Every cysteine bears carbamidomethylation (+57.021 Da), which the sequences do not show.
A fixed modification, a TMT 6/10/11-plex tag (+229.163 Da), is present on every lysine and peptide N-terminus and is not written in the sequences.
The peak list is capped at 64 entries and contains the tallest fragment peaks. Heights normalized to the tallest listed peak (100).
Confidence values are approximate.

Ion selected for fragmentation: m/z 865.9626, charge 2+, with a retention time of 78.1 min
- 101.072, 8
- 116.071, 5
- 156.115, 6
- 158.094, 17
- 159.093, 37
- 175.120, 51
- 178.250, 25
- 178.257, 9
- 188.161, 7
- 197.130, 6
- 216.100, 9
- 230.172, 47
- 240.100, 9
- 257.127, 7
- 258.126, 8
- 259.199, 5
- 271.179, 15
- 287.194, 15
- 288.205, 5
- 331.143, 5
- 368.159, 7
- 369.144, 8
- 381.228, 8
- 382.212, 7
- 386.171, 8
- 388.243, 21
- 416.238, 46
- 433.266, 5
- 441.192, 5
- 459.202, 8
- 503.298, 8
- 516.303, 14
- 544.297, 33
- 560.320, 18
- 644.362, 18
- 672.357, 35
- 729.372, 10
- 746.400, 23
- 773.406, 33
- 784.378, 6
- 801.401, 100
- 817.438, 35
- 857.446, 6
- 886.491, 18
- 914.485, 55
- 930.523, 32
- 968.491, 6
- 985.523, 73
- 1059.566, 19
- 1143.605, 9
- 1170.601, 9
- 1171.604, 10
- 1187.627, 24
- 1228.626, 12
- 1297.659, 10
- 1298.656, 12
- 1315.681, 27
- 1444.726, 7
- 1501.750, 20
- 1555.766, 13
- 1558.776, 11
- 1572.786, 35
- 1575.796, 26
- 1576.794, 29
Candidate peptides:
  GEQQEIAWGSQIR	99%
Mods: only the fixed ones; Formula: C72[13C]4H120N21[15N]O24; Precursor error: +9.0 ppm; Cleavages seen: 11 of 12; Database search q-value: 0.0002; Order taken from the database: S10-Q11
Assigned peaks:
b5 801.40
b7 985.52
b6 914.49
y1 175.12
whole tag 230.17
b2 416.24
imm. W 159.09
b4 672.36
y7 817.44
b3 544.30
a5 773.41
y8 930.52
y11 1315.68
y10 1187.63
y6 746.40
a2 388.24
y9 1059.57
a4 644.36
y5 560.32
a6 886.49
y1-NH3 158.09
y2-NH3 271.18
b1 287.19
a3 516.30
b9 1228.63
y11-NH3 1298.66
b10-H2O 1297.66
y6-NH3 729.37
b8 1171.60
int(SQ) 216.10
a8 1143.61
y10-NH3 1170.60
imm. Q 101.07
int(AW) 258.13
y4 503.30
int(WGSQ) 459.20
int(EQQ) 386.17
int(QQ) 257.13
y12 1444.73
int(EQQ-H2O) 368.16
b7-NH3 968.49
b5-NH3 784.38
p-NH3^2 857.45
a1 259.20
y2 288.21
int(WGS) 331.14

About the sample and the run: Source species: Desulfitobacterium hafniense DCB-2. Sample conditions: strain: DCB-2; material: cells; extract: OFF-Gel peptide fraction; fraction: 02. The enzyme used for digestion was trypsin. MS2 spectra: HCD, acquired on Orbitrap Fusion Lumos.